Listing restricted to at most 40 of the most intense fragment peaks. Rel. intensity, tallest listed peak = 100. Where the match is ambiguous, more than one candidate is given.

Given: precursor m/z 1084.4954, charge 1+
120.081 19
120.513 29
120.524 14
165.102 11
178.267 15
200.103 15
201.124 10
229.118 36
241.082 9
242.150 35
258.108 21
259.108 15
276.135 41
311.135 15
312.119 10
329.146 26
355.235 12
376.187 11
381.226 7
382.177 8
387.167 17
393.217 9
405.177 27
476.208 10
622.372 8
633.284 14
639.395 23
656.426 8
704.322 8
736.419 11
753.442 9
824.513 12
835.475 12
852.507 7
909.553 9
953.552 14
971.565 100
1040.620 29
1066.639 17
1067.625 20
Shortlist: {"VEFQEAQAY": "90%"}
Mods: none
Chemical formula: C49H69N11O17
Error: +0.8 ppm
Intensity explained: 14%
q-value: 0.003
Taxon: Homo sapiens
Measured neutral mass: 1083.488 Da
Fragment assignments: 229.12 b2, 120.08 immonium F, 633.28 b5, 376.19 b3, 201.12 a2, 704.32 b6

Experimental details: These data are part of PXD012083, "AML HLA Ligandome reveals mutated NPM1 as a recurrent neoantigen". Organism: Homo sapiens. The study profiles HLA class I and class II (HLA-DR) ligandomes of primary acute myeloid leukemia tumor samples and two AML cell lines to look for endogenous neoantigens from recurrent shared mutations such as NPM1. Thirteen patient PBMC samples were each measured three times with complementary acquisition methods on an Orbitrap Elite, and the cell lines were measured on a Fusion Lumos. Sample details: clinical group: acute myeloid leukemia; extract: HLA-bound peptides (immunoprecipitation). A protease was not used on the sample before the peptides were measured. Fragmentation type: HCD.